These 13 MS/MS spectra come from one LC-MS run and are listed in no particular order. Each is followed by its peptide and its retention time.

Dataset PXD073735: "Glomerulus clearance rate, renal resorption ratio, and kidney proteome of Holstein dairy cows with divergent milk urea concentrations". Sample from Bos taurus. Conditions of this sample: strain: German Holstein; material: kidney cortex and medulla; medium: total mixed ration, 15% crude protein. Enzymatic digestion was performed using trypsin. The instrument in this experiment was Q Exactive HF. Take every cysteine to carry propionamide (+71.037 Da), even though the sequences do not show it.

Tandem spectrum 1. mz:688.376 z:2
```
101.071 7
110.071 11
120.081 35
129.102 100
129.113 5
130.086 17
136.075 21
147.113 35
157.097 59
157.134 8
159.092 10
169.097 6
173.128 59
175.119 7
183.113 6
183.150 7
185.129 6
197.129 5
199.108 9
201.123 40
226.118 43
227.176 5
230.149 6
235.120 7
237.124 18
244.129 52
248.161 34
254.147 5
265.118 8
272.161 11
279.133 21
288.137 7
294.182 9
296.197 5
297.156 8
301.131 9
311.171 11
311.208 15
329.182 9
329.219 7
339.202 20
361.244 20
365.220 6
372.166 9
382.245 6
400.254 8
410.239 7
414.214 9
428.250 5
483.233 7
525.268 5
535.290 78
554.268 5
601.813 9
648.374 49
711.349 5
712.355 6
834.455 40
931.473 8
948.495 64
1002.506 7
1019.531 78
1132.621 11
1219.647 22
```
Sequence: GVSLANWLCLTK (confidence 99%)
Fragment assignments: 129.102: a2 | 130.086: y1-NH3 | 147.113: y1 | 157.097: b2 | 157.134: int. LA-CO | 159.092: W immonium | 173.128: int. SL-CO | 183.113: int. SL-H2O | 185.129: int. LA | 201.123: int. SL | 226.118: b3-H2O | 230.149: y2-H2O | 244.129: b3 | 248.161: y2 | 272.161: int. SLA | 288.137: int. LC | 301.131: int. NW | 339.202: b4-H2O | 361.244: y3 | 372.166: int. ANW | 400.254: a5 | 410.239: b5-H2O | 414.214: int. NWL | 428.250: b5 | 525.268: b6-NH3 | 535.290: y4 | 601.813: y10-NH3^2 | 648.374: y5 | 711.349: b7-NH3 | 834.455: y6 | 931.473: y7-NH3 | 948.495: y7 | 1002.506: y8-NH3 | 1019.531: y8 | 1132.621: y9 | 1219.647: y10
Eluted at 85.7 min

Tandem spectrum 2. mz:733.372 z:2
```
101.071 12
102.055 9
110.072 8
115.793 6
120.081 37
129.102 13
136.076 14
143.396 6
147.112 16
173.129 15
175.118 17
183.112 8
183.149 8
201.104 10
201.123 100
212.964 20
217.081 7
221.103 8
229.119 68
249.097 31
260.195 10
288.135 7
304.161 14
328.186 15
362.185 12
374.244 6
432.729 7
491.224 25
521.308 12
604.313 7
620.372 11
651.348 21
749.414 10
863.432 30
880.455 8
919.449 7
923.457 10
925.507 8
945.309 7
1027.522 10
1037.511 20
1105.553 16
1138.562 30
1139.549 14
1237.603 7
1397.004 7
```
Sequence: DIVTNCEVFNLK (confidence 99%)
Fragment assignments: 102.055: E immonium | 120.081: F immonium | 129.102: y1-H2O | 147.112: y1 | 201.123: a2 | 229.119: b2 | 260.195: y2 | 328.186: b3 | 374.244: y3 | 521.308: y4 | 620.372: y5 | 749.414: y6 | 923.457: y7 | 1037.511: y8 | 1138.562: y9 | 1237.603: y10
Eluted at 69.4 min

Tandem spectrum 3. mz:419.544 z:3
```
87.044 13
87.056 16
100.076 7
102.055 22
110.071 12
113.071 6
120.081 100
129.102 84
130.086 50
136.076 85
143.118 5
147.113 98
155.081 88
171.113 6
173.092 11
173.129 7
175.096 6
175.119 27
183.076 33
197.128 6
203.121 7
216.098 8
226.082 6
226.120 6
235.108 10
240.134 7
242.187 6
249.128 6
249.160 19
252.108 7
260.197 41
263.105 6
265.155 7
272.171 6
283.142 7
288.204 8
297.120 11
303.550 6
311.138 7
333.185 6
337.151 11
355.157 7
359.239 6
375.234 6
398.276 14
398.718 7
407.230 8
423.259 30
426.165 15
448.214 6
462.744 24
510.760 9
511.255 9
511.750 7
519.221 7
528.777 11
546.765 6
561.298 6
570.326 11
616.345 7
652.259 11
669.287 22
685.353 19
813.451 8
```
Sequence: EANEKDFYIK (confidence 99%)
Fragment assignments: 87.056: N immonium | 102.055: a1 | 120.081: F immonium | 129.102: y1-H2O | 130.086: y1-NH3 | 136.076: Y immonium | 147.113: y1 | 173.092: a2 | 183.076: b2-H2O | 235.108: int. DF-CO | 242.187: y2-H2O | 260.197: y2 | 263.105: int. DF | 283.142: int. FY-CO | 297.120: b3-H2O | 311.138: int. FY | 398.718: y6-NH3^2 | 407.230: y6^2 | 423.259: y3 | 426.165: b4-H2O | 462.744: y7-H2O^2 | 528.777: y8^2 | 570.326: y4 | 669.287: b6-H2O | 685.353: y5 | 813.451: y6
Eluted at 39.3 min

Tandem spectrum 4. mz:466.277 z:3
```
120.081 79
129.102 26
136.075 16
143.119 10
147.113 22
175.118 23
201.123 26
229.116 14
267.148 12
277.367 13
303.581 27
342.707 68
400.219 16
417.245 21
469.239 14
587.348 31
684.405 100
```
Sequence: VTAQSIIPGILER (confidence 99%)
Fragment assignments: 175.118: y1 | 201.123: b2 | 342.707: y6^2 | 400.219: b4 | 417.245: y3 | 469.239: b5-H2O | 587.348: y5 | 684.405: y6
Eluted at 80.0 min

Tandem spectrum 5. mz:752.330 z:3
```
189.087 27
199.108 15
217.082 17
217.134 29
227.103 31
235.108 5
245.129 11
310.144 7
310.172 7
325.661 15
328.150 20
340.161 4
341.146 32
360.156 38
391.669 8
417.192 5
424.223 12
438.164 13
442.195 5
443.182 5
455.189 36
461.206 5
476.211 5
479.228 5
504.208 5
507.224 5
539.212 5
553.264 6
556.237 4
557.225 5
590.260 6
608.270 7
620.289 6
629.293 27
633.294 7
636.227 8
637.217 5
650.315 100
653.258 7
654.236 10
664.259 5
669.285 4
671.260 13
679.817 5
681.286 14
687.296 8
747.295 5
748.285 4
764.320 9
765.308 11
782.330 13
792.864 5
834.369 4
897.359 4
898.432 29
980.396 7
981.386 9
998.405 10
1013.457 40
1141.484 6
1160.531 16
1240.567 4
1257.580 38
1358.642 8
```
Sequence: DTPENNPETPFDFTPENYK (confidence 99%)
Fragment assignments: 189.087: a2 | 199.108: int. TP | 217.082: b2 | 217.134: int. PF-CO | 227.103: int. PE | 245.129: int. PF | 310.172: y2 | 325.661: y5^2 | 328.150: int. TPE | 341.146: int. PEN | 360.156: int. PFD | 424.223: y3 | 442.195: int. TPEN | 443.182: b4 | 455.189: int. PENN | 461.206: int. TPFD | 504.208: int. PENY | 507.224: int. PFDF | 539.212: b5-H2O | 553.264: y4 | 557.225: b5 | 608.270: int. PFDFT | 620.289: y10-H2O^2 | 629.293: y10^2 | 633.294: y5-NH3 | 650.315: y5 | 653.258: b6-H2O | 654.236: b6-NH3 | 671.260: b6 | 679.817: y11^2 | 681.286: int. PENNPE | 687.296: int. PETPFD | 792.864: y13^2 | 897.359: b8 | 898.432: y7 | 980.396: b9-H2O | 981.386: b9-NH3 | 998.405: b9 | 1013.457: y8 | 1160.531: y9 | 1240.567: y10-NH3 | 1257.580: y10 | 1358.642: y11
Eluted at 71.1 min

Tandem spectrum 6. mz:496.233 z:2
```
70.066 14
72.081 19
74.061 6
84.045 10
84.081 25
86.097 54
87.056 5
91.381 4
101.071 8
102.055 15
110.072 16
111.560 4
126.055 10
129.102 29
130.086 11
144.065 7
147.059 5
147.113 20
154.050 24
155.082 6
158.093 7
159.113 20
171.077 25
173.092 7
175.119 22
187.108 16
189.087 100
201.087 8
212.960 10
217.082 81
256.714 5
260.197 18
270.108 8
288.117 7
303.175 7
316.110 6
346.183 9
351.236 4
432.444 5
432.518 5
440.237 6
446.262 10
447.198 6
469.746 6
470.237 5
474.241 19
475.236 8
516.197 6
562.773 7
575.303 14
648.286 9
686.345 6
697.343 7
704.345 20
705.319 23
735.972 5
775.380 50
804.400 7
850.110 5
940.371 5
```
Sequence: SEAEEGEIK (confidence 99%)
Fragment assignments: 84.045: E-H2O immonium | 84.081: K-NH3 immonium | 86.097: L/I immonium | 102.055: E immonium | 129.102: y1-H2O | 130.086: y1-NH3 | 147.113: y1 | 173.092: int. EA-CO | 189.087: a2 | 201.087: int. EA | 217.082: b2 | 260.197: y2 | 270.108: b3-H2O | 288.117: b3 | 446.262: y4 | 575.303: y5 | 704.345: y6 | 775.380: y7
Eluted at 16.6 min

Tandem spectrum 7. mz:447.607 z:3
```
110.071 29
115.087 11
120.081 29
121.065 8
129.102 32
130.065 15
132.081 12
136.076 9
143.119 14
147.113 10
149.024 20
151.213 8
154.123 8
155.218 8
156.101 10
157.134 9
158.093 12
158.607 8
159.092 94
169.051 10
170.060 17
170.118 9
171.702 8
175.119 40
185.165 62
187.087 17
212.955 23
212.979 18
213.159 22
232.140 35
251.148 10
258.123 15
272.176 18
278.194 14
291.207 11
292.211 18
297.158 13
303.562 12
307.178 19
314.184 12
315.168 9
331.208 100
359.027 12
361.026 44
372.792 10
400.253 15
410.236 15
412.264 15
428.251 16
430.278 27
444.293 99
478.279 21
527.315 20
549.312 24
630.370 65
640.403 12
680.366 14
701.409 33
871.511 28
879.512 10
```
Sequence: IVSGLGLAWIVGR (confidence 99%)
Fragment assignments: 158.093: y1-NH3 | 159.092: W immonium | 175.119: y1 | 185.165: a2 | 213.159: b2 | 232.140: y2 | 258.123: int. AW | 307.178: y5-NH3^2 | 314.184: y3-NH3 | 315.168: int. SGLG | 331.208: y3 | 444.293: y4 | 527.315: b6 | 630.370: y5 | 640.403: b7 | 701.409: y6 | 871.511: y8 | 879.512: b9-H2O
Eluted at 87.4 min

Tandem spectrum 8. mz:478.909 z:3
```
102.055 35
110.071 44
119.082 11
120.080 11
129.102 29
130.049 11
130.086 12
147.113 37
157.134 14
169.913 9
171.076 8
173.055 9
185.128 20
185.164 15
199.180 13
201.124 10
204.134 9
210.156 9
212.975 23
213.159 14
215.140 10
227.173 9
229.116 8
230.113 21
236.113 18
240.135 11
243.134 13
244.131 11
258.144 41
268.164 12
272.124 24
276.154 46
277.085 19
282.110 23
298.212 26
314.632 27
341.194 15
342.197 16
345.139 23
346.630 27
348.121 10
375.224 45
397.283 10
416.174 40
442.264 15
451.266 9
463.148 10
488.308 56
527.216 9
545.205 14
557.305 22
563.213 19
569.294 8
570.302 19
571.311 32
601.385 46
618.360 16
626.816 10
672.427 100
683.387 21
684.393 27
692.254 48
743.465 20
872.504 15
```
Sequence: TQDAM(ox)EAALLVEK (confidence 99%)
Fragment assignments: 102.055: E immonium | 129.102: y1-H2O | 130.086: y1-NH3 | 147.113: y1 | 157.134: int. AL-CO | 185.128: int. AL | 185.164: int. LV-CO | 199.180: int. LL-CO | 201.124: int. VE-CO | 213.159: int. LV | 227.173: int. LL | 229.116: int. VE | 230.113: b2 | 258.144: y2-H2O | 272.124: int. EAA | 276.154: y2 | 277.085: int. M(ox)E | 298.212: int. ALL | 345.139: b3 | 348.121: int. AM(ox)E | 375.224: y3 | 397.283: int. ALLV | 416.174: b4 | 463.148: int. DAM(ox)E | 488.308: y4 | 545.205: b5-H2O | 563.213: b5 | 601.385: y5 | 672.427: y6 | 692.254: b6 | 743.465: y7 | 872.504: y8
Eluted at 51.3 min

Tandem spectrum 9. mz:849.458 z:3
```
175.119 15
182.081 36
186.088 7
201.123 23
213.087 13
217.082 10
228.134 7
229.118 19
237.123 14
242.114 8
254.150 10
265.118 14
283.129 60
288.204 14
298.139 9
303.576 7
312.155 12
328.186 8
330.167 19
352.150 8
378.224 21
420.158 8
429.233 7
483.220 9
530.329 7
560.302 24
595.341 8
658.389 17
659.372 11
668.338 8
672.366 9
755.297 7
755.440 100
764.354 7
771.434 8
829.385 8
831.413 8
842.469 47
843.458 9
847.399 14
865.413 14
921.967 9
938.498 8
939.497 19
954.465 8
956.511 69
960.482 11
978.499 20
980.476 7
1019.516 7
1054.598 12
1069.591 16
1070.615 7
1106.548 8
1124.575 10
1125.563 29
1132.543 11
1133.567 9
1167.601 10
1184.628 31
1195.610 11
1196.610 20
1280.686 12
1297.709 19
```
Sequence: LDTMGFTVLATVLDLNSPGALELR (confidence 99%)
Fragment assignments: 175.119: y1 | 201.123: a2 | 217.082: int. DT | 228.134: int. LN | 229.118: b2 | 242.114: int. SPG | 288.204: y2 | 312.155: b3-H2O | 328.186: int. VLD | 330.167: b3 | 378.224: y7^2 | 429.233: int. TVLD | 530.329: y4 | 658.389: y6 | 755.440: y7 | 842.469: y8 | 843.458: prec-H2O^3 | 847.399: b8-H2O | 865.413: b8 | 938.498: y9-H2O | 939.497: y9-NH3 | 956.511: y9 | 960.482: b9-H2O | 978.499: b9 | 1069.591: y10 | 1167.601: y11-NH3 | 1184.628: y11 | 1280.686: y12-NH3 | 1297.709: y12
Eluted at 90.7 min

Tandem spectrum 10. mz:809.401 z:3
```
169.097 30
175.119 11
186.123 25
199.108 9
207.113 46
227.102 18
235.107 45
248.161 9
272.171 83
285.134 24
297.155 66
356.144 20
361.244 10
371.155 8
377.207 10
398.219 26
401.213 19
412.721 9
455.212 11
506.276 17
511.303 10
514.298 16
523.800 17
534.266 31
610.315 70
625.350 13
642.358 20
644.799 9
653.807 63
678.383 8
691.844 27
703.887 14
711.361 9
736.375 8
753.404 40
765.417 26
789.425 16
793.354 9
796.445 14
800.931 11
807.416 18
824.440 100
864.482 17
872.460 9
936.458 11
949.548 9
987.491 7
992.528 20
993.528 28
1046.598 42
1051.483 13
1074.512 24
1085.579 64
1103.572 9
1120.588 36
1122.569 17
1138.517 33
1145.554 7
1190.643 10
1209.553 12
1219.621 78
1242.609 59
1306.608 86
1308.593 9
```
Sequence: FHILNQAPAQPASDM(ox)FQLEPR (confidence 99%)
Fragment assignments: 169.097: int. AP | 175.119: y1 | 199.108: int. EP-CO | 227.102: int. EP | 272.171: y2 | 285.134: b2 | 297.155: int. QAP | 371.155: int. PASD | 377.207: b6^2 | 398.219: b3 | 401.213: y3 | 412.721: b7^2 | 511.303: b4 | 514.298: y4 | 625.350: b5 | 642.358: y5 | 644.799: y11-H2O^2 | 653.807: y11^2 | 736.375: b6-NH3 | 753.404: b6 | 789.425: y6 | 796.445: a7 | 807.416: b7-NH3 | 824.440: b7 | 872.460: y7-CH4SO | 936.458: y7 | 987.491: y8-CH4SO | 992.528: b9 | 1051.483: y8 | 1103.572: b10-NH3 | 1120.588: b10 | 1138.517: y9 | 1145.554: y10-CH4SO | 1209.553: y10 | 1242.609: y11-CH4SO | 1306.608: y11
Eluted at 78.6 min

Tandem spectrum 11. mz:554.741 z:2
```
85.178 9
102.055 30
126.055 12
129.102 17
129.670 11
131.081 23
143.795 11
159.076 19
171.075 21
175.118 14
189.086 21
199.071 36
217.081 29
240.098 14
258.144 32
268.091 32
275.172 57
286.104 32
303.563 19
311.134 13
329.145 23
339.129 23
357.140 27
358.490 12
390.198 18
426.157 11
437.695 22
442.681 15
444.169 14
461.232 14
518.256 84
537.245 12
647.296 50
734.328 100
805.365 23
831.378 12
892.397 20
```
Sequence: ESSASEGADQK (confidence 99%)
Fragment assignments: 102.055: a1 | 129.102: y1-H2O | 131.081: int. SA-CO | 159.076: int. SA | 189.086: a2 | 199.071: b2-H2O | 217.081: b2 | 258.144: y2-NH3 | 275.172: y2 | 286.104: b3-H2O | 357.140: b4-H2O | 390.198: y3 | 437.695: y9-H2O^2 | 444.169: b5-H2O | 461.232: y4 | 518.256: y5 | 647.296: y6 | 734.328: y7 | 805.365: y8 | 892.397: y9
Eluted at 7.8 min

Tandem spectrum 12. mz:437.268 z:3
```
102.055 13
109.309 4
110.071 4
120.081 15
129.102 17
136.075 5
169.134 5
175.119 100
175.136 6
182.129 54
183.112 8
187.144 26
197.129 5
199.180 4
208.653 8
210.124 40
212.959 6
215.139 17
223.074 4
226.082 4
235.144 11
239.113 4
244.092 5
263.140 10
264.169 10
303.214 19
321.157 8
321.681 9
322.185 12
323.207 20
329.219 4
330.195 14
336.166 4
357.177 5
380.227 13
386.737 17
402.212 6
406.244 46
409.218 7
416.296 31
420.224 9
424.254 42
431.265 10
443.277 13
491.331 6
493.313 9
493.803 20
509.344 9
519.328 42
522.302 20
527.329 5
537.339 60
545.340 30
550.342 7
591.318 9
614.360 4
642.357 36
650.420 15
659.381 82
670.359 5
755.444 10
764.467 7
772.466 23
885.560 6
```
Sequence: (pyro)-QVITLLNELKR (confidence 90%)
Fragment assignments: 102.055: E immonium | 175.119: y1 | 183.112: a2 | 187.144: int. IT-CO | 197.129: int. IT-H2O | 208.653: y3^2 | 215.139: int. IT | 226.082: int. NE-H2O | 244.092: int. NE | 264.169: y4-H2O^2 | 303.214: y2 | 321.681: y5-NH3^2 | 330.195: y5^2 | 357.177: int. LNE | 386.737: y6^2 | 416.296: y3 | 431.265: prec-H2O^3 | 443.277: y7^2 | 493.803: y8^2 | 527.329: y4-H2O | 545.340: y4 | 550.342: y9^2 | 642.357: y5-NH3 | 659.381: y5 | 755.444: y6-NH3 | 772.466: y6
Eluted at 72.9 min

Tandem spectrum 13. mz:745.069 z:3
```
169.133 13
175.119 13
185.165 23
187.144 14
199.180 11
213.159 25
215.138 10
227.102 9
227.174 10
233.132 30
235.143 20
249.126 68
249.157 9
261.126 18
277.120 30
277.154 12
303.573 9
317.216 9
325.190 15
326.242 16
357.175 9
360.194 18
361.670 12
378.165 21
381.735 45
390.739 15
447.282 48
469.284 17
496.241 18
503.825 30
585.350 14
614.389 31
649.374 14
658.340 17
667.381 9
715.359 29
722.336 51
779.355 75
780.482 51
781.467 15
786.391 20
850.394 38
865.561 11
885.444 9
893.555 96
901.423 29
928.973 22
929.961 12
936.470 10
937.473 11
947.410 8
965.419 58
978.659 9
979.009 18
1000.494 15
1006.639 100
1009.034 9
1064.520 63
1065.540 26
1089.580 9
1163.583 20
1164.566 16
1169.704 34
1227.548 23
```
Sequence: RIAQPTLLLYVDAGPETM(ox)TK (confidence 99%)
Fragment assignments: 187.144: int. TL-CO | 199.180: int. LL-CO | 215.138: int. TL | 227.102: int. PE | 227.174: int. LL | 235.143: b4^2 | 249.157: int. LY-CO | 277.154: int. LY | 325.190: b6-H2O^2 | 361.670: y6^2 | 378.165: y3-NH3 | 381.735: b7-H2O^2 | 390.739: b7^2 | 447.282: b8^2 | 469.284: b4 | 496.241: y4 | 503.825: b9^2 | 585.350: b10^2 | 649.374: b6-H2O | 658.340: y6-CH4SO | 667.381: b6 | 715.359: y7-CH4SO | 722.336: y6 | 779.355: y7 | 780.482: b7 | 786.391: y8-CH4SO | 850.394: y8 | 865.561: a8 | 893.555: b8 | 901.423: y9-CH4SO | 947.410: y9-H2O | 965.419: y9 | 1000.494: y10-CH4SO | 1006.639: b9 | 1169.704: b10 | 1227.548: y11
Eluted at 86.0 min